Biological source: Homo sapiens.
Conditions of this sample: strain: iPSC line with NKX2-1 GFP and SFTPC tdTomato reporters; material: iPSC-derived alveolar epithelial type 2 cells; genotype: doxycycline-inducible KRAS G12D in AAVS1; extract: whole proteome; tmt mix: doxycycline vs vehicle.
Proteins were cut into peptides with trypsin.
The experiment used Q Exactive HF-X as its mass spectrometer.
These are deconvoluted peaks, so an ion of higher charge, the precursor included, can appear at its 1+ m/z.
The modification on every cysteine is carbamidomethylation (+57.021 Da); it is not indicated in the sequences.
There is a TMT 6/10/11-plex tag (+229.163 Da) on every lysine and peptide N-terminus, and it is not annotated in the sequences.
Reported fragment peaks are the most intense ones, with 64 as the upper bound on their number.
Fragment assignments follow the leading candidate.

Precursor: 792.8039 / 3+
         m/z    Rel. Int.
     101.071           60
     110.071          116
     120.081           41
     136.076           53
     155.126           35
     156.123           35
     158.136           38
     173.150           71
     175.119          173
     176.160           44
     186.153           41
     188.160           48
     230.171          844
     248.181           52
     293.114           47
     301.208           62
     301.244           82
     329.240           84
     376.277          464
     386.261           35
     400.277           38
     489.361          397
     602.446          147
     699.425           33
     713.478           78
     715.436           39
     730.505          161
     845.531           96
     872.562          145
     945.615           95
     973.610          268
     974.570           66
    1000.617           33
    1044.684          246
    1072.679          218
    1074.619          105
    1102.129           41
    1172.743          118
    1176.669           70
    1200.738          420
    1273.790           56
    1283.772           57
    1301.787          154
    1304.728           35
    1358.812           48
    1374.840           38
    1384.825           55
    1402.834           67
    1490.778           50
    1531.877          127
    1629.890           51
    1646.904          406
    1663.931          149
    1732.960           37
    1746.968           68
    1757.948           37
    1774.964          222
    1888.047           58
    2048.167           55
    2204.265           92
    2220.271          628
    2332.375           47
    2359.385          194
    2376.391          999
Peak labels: y1 (376.277), y2 (489.361), y3 (602.446), y4 (730.505), y5 (845.531), y6 (974.570), y8 (1176.669), y9 (1304.728), y14 (2048.167), b1 (329.240), b2 (386.261), b4 (872.562), b5 (973.610), b6 (1072.679), b7 (1200.738), b8 (1301.787), b9 (1402.834), b10 (1531.877), b11 (1646.904), b12 (1774.964), b13 (1888.047), y4-NH3 (713.478), b8-H2O (1283.772), b9-H2O (1384.825), b11-NH3 (1629.890), b12-NH3 (1757.948), a1 (301.244), a5 (945.615), a6 (1044.684), a7 (1172.743), a8 (1273.790), a9 (1374.840), a12 (1746.968), parent (2376.391), immonium Q (101.071), whole tag (230.171)
Potential peptides:
* VGKETVQTTEDQILK (confidence 0.99)
Formula: C96[13C]12H185N22[15N]3O33
Mass error: +0.8 ppm
Explained intensity: 73%
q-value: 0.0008
Residues the ladder does not order: K3-E4